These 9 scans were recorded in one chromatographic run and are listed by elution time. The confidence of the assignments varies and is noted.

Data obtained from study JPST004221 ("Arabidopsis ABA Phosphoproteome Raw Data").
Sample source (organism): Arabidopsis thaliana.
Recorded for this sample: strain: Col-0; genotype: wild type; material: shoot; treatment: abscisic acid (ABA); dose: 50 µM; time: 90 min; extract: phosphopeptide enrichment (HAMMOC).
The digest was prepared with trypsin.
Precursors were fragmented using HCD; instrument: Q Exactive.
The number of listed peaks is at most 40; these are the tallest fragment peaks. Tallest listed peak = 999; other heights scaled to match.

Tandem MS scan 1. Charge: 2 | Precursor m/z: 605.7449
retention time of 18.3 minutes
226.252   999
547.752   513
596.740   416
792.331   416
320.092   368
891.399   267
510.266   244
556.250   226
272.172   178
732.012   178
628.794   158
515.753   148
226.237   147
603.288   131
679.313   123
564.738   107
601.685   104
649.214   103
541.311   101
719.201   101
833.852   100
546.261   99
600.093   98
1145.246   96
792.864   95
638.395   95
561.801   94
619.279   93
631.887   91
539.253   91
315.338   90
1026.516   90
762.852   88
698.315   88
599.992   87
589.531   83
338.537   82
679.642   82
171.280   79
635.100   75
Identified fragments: 510.27 -> y4+; 792.33 -> y6+ +TT[+79.9663]; 891.40 -> y7+ +V; 320.09 -> b3+ +DGM[+15.9949]; 596.74 -> p-H2O++
Potential peptides:
- DGM[+15.9949]VTT[+79.9663]PHEK, 75%
- DGM[+15.9949]VT[+79.9663]TPHEK, 10%
These differ only in where the modification sits.

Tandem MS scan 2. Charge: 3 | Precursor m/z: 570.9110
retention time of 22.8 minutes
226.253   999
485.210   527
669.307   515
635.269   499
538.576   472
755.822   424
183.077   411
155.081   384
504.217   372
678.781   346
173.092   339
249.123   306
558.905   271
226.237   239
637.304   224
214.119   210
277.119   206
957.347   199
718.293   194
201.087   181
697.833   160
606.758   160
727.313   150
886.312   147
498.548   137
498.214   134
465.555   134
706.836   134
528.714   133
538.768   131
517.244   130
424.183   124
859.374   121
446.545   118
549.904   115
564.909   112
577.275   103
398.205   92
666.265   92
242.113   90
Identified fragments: 886.31 -> y7+; 957.35 -> y8+ +A; 528.71 -> y9++ +V; 606.76 -> y11++ +GV; 635.27 -> y12++ +G; 678.78 -> y13++ +S; 727.31 -> y14++ +P; 485.21 -> y14+++; 755.82 -> y15++ +G; 504.22 -> y15+++; 201.09 -> b2+ +EA; 859.37 -> y8-H3PO4+; 706.84 -> y15-H3PO4++; 183.08 -> b2-H2O+; 424.18 -> b5-H2O+; 173.09 -> a2+; 564.91 -> p-H2O+++; 214.12 -> internal GGV; 242.11 -> internal GPS; 398.21 -> internal PSGGV
Potential peptides:
- EAGPSGGVVASSS[+79.9663]M[+15.9949]NHK, 40%
- EAGPSGGVVASS[+79.9663]SM[+15.9949]NHK, 30%
- EAGPSGGVVAS[+79.9663]SSM[+15.9949]NHK, 25%
These differ only in where the modification sits.

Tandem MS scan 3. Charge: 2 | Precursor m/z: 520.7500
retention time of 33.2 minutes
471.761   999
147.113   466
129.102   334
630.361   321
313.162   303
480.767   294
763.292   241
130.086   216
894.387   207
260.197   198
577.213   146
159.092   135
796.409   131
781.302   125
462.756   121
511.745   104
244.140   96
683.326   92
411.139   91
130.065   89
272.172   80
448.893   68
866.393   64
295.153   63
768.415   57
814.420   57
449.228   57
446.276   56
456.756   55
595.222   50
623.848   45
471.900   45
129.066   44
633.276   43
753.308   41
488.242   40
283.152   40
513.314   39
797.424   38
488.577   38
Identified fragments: 147.11 -> y1+ +K; 260.20 -> y2+ +L; 446.28 -> y3+ +W; 630.36 -> y5+ +PS; 244.14 -> b2+ +RS; 411.14 -> b3+ +S[+79.9663]; 595.22 -> b5+ +PS; 781.30 -> b6+ +W; 894.39 -> b7+ +L; 129.10 -> y1-H2O+; 130.09 -> y1-NH3+; 313.16 -> b3-H3PO4+; 577.21 -> b5-H2O+; 683.33 -> b6-H3PO4+; 763.29 -> b6-H2O+; 796.41 -> b7-H3PO4+; 753.31 -> a6+; 866.39 -> a7+; 471.76 -> p-H3PO4++; 511.75 -> p-H2O++; 159.09 -> immonium W
Potential peptides:
- RSS[+79.9663]PSWLK, 98%
Precursor error: +0.2 ppm

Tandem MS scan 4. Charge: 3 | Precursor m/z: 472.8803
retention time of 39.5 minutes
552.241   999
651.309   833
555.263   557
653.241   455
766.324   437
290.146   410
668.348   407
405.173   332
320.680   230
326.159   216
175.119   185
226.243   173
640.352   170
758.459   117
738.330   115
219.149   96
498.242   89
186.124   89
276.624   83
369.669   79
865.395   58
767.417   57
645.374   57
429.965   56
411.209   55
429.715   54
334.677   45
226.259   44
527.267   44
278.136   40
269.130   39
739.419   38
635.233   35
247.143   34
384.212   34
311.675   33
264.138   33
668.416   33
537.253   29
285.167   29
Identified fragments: 175.12 -> y1+ +R; 290.15 -> y2+ +D; 405.17 -> y3+ +D; 552.24 -> y4+ +F; 276.62 -> y4++; 651.31 -> y5+ +V; 326.16 -> y5++; 411.21 -> y7++ +GI; 285.17 -> b2+ +RQ; 653.24 -> b6+; 766.32 -> b7+ +I; 865.40 -> b8+ +V; 498.24 -> b5-H3PO4+; 555.26 -> b6-H3PO4+; 635.23 -> b6-H2O+; 278.14 -> b6-H3PO4++; 668.35 -> b7-H3PO4+; 334.68 -> b7-H3PO4++; 767.42 -> b8-H3PO4+; 384.21 -> b8-H3PO4++; 738.33 -> a7+; 219.15 -> internal VF-CO; 247.14 -> internal VF
Potential peptides:
- RQGS[+79.9663]SGIVFDDR, 85%
- RQGSS[+79.9663]GIVFDDR, 10%
These differ only in where the modification sits.
Precursor error: -0.3 ppm | From protein: Uncharacterized protein At1g15400 (At1g15400, Q9XI29) | Residues: 13-24

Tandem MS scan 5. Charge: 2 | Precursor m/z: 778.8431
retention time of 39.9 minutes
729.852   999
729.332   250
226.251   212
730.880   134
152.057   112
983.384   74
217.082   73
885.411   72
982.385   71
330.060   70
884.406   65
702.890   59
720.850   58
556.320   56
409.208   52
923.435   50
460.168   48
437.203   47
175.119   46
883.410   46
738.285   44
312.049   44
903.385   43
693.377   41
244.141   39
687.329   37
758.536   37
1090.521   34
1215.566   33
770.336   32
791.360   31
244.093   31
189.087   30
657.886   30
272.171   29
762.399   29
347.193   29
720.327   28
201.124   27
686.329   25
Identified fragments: 175.12 -> y1+ +R; 791.36 -> y6+; 437.20 -> b4+; 903.39 -> b8+; 1215.57 -> b11+ +PSK; 244.14 -> y2-H3PO4+; 556.32 -> y5-H3PO4+; 693.38 -> y6-H3PO4+; 347.19 -> y6-H3PO4++; 923.44 -> y8-H3PO4+; 409.21 -> a4+; 729.85 -> p-H3PO4++; 770.34 -> p-NH3++
Potential peptides:
- [-17.0265]-QPDIVDDHPSKS[+79.9663]R, 90%
- [-17.0265]-QPDIVDDHPS[+79.9663]KSR, 5%
These differ only in where the modification sits.
Precursor error: +3.1 ppm

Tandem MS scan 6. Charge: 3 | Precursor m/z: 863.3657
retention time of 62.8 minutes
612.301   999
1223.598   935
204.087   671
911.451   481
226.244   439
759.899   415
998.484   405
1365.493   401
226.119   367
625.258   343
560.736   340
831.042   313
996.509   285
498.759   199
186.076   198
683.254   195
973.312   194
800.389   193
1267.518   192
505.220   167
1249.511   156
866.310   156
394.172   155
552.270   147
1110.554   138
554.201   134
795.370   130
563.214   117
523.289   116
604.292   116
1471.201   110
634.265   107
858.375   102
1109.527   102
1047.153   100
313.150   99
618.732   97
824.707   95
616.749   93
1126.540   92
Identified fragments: 552.27 -> y4+; 911.45 -> y7+ +PYV; 998.48 -> y8+ +S; 1126.54 -> y9+ +Q; 1223.60 -> y10+ +P; 612.30 -> y10++; 618.73 -> b12++; 1365.49 -> b13+ +E; 683.25 -> b13++; 1109.53 -> y9-NH3+; 1267.52 -> b13-H3PO4+; 634.27 -> b13-H3PO4++; 226.12 -> internal PQ; 313.15 -> internal PQS
Potential peptides:
- S[+79.9663]SEASHSTSGPQEPQSPYVEEFK, 50%
- SS[+79.9663]EASHSTSGPQEPQSPYVEEFK, 15%
- SSEASHSTS[+79.9663]GPQEPQSPYVEEFK, 10%
- SSEAS[+79.9663]HSTSGPQEPQSPYVEEFK, 10%
These differ only in where the modification sits.

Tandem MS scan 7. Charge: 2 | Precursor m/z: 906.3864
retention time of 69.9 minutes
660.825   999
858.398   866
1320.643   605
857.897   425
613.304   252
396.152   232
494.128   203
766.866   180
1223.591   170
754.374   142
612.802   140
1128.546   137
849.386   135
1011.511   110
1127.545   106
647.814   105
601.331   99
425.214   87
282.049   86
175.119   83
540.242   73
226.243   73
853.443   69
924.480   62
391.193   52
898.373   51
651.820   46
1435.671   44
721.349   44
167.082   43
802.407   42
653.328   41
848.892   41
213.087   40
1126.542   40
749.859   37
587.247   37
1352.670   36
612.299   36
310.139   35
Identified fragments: 175.12 -> y1+ +R; 391.19 -> y3+ +SE; 601.33 -> y5+ +PL; 802.41 -> y7+ +SN; 1127.55 -> y10+ +PNN; 612.80 -> y11++ +P; 587.25 -> b6-H3PO4+; 1128.55 -> y10+ 13C
Potential peptides:
- SEGFS[+79.9663]PPNNSNPLSER, 70%
- S[+79.9663]EGFSPPNNSNPLSER, 20%
These differ only in where the modification sits.

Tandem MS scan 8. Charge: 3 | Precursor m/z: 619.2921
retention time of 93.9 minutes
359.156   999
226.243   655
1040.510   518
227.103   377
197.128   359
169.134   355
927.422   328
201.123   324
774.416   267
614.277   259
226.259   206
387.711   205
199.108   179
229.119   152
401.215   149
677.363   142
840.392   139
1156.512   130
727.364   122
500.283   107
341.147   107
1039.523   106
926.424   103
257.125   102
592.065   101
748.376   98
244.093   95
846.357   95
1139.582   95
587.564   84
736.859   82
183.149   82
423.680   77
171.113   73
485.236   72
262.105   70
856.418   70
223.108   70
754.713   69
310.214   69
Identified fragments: 262.11 -> y2+ +EN; 359.16 -> y3+ +P; 229.12 -> b2+ +DI; 485.24 -> b4+ +QQ; 614.28 -> b5+ +E; 727.36 -> b6+ +I; 1156.51 -> b10+; 244.09 -> y2-H2O+; 341.15 -> y3-H2O+; 201.12 -> a2+
Potential peptides:
- DIQQEIQDGEVEIPEN, 90%
Precursor error: +3.3 ppm | From protein: Large ribosomal subunit protein uL11z (RPL12A, P50883) | Residues: 151-166

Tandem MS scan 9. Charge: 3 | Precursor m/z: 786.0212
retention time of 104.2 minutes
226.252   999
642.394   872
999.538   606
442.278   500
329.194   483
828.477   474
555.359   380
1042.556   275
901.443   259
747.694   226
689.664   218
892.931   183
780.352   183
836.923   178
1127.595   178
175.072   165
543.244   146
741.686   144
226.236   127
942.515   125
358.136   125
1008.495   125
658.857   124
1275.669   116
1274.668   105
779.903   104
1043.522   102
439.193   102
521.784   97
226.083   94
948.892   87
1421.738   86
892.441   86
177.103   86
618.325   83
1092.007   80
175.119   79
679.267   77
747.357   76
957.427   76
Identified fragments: 175.12 -> y1+ +R; 329.19 -> y3+ +GP; 442.28 -> y4+ +L; 555.36 -> y5+ +I; 642.39 -> y6+ +S; 828.48 -> y7+ +W; 942.52 -> y8+ +N; 999.54 -> y9+ +G; 1127.60 -> y10+ +Q; 1274.67 -> y11+ +F; 1421.74 -> y12+ +F; 779.90 -> y13++ +H; 836.92 -> y14++ +N; 901.44 -> y15++ +E; 175.07 -> b2+ +SS; 679.27 -> b11++; 892.44 -> y15-H2O++; 892.93 -> y15-NH3++; 358.14 -> b4-H3PO4+; 948.89 -> b16-H2O++; 780.35 -> p-NH3+++; 1275.67 -> y11+ 13C
Potential peptides:
- SSS[+79.9663]NVENHFFQGNWSILGPR, 85%
- SS[+79.9663]SNVENHFFQGNWSILGPR, 5%
- S[+79.9663]SSNVENHFFQGNWSILGPR, 5%
These differ only in where the modification sits.
Precursor error: -0.7 ppm